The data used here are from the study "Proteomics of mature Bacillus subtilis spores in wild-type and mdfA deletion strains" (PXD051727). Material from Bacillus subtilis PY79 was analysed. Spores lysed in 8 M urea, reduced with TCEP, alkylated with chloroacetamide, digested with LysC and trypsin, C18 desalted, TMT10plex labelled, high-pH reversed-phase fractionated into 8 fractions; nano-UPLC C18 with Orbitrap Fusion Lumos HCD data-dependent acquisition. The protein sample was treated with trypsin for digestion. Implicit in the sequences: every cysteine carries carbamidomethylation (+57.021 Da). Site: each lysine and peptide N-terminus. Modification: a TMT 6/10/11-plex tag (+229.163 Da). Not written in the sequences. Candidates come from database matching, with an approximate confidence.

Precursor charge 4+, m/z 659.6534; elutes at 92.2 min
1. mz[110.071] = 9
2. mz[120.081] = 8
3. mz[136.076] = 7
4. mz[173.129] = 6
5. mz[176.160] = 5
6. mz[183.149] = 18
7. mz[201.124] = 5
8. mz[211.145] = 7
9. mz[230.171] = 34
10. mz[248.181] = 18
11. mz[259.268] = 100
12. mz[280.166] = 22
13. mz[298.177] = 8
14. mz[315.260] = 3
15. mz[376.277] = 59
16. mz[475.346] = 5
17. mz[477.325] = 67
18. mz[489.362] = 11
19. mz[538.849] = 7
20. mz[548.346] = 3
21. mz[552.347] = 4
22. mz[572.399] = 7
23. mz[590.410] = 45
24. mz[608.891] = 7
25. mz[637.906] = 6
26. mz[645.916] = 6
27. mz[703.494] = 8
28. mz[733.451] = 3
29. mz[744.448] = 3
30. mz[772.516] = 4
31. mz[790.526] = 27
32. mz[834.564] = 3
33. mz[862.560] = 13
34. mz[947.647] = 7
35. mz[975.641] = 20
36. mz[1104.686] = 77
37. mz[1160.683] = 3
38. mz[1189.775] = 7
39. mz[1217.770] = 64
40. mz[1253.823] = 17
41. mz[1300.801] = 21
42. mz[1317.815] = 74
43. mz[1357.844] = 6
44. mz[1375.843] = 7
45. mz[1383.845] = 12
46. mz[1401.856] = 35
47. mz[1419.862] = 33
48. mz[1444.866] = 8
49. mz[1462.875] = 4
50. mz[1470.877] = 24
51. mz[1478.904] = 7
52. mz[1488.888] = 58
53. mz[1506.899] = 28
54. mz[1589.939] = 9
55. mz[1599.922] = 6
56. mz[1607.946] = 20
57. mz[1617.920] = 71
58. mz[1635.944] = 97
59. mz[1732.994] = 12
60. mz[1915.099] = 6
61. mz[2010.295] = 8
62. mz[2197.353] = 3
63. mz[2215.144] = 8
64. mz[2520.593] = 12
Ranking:
1) QKFIELTTSEPISILTK [very high]
PTMs: only the fixed ones | Formula: C113[13C]12H210N23[15N]3O34 | Calculated mass: 2634.5816 Da | Cleavages seen: 13 of 16 | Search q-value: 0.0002 | Source protein: D-alanyl-D-alanine carboxypeptidase DacF (dacF, P38422) | Species: Bacillus subtilis | Neutral mass: 2634.584 Da
Peak assignments:
1. mz[110.071] = 9 (?)
2. mz[120.081] = 8 (imm F)
3. mz[136.076] = 7 (?)
4. mz[173.129] = 6 (internal IS-28)
5. mz[176.160] = 5 (?)
6. mz[183.149] = 18 (internal PI-28)
7. mz[201.124] = 5 (internal IS)
8. mz[211.145] = 7 (internal PI)
9. mz[230.171] = 34 (cleaved tag)
10. mz[248.181] = 18 (?)
11. mz[259.268] = 100 (?)
12. mz[280.166] = 22 (internal PIS-18)
13. mz[298.177] = 8 (internal PIS)
14. mz[315.260] = 3 (?)
15. mz[376.277] = 59 (y1)
16. mz[475.346] = 5 (?)
17. mz[477.325] = 67 (y2)
18. mz[489.362] = 11 (?)
19. mz[538.849] = 7 (?)
20. mz[548.346] = 3 (?)
21. mz[552.347] = 4 (?)
22. mz[572.399] = 7 (y3-18)
23. mz[590.410] = 45 (y3)
24. mz[608.891] = 7 (?)
25. mz[637.906] = 6 (?)
26. mz[645.916] = 6 (?)
27. mz[703.494] = 8 (y4)
28. mz[733.451] = 3 (?)
29. mz[744.448] = 3 (?)
30. mz[772.516] = 4 (y5-18)
31. mz[790.526] = 27 (y5)
32. mz[834.564] = 3 (a3)
33. mz[862.560] = 13 (b3)
34. mz[947.647] = 7 (a4)
35. mz[975.641] = 20 (b4)
36. mz[1104.686] = 77 (b5)
37. mz[1160.683] = 3 (?)
38. mz[1189.775] = 7 (a6)
39. mz[1217.770] = 64 (b6)
40. mz[1253.823] = 17 (?)
41. mz[1300.801] = 21 (b7-18)
42. mz[1317.815] = 74 (?)
43. mz[1357.844] = 6 (?)
44. mz[1375.843] = 7 (?)
45. mz[1383.845] = 12 (?)
46. mz[1401.856] = 35 (b8-18)
47. mz[1419.862] = 33 (b8)
48. mz[1444.866] = 8 (?)
49. mz[1462.875] = 4 (?)
50. mz[1470.877] = 24 (?)
51. mz[1478.904] = 7 (a9)
52. mz[1488.888] = 58 (b9-18)
53. mz[1506.899] = 28 (b9)
54. mz[1589.939] = 9 (?)
55. mz[1599.922] = 6 (?)
56. mz[1607.946] = 20 (a10)
57. mz[1617.920] = 71 (b10-18)
58. mz[1635.944] = 97 (b10)
59. mz[1732.994] = 12 (b11)
60. mz[1915.099] = 6 (b13-18)
61. mz[2010.295] = 8 (?)
62. mz[2197.353] = 3 (?)
63. mz[2215.144] = 8 (?)
64. mz[2520.593] = 12 (?)